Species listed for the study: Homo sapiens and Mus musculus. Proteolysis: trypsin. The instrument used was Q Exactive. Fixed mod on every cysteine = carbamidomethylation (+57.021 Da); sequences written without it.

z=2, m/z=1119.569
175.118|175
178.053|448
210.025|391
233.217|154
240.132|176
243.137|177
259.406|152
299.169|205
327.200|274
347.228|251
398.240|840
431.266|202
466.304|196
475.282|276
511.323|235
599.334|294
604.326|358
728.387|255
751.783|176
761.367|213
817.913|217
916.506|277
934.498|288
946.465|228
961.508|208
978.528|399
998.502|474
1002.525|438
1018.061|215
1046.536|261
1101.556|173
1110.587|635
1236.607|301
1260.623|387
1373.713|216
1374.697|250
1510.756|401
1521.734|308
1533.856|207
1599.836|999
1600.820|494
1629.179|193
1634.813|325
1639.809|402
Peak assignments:
347.228	y3
475.282	y4
604.326	y5
1002.525	y9
1260.623	y11
1373.713	y12
1510.756	y13
1639.809	y14
998.502	y17(2+)
243.137	b2
599.334	b5
728.387	b6
978.528	b8
1236.607	b10
1521.734	b13
761.367	b13(2+)
1634.813	b14
817.913	b14(2+)
946.465	b16(2+)
1046.536	b18(2+)
961.508	b8-NH3
1110.587	precursor-H2O(2+)
Best candidate: LEEKVEHLEEGPMIEQLSK
Conf.: high
Mods: none; Elemental formula: C97H160N24O34S; Monoisotopic mass: 2237.1249 Da; Intensity explained: 51%; Bond coverage: 11 of 18; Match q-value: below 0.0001; Protein: Large ribosomal subunit protein mL42 (MRPL42, Q9Y6G3); Residues: 96-114; Precursor neutral mass: 2237.123 Da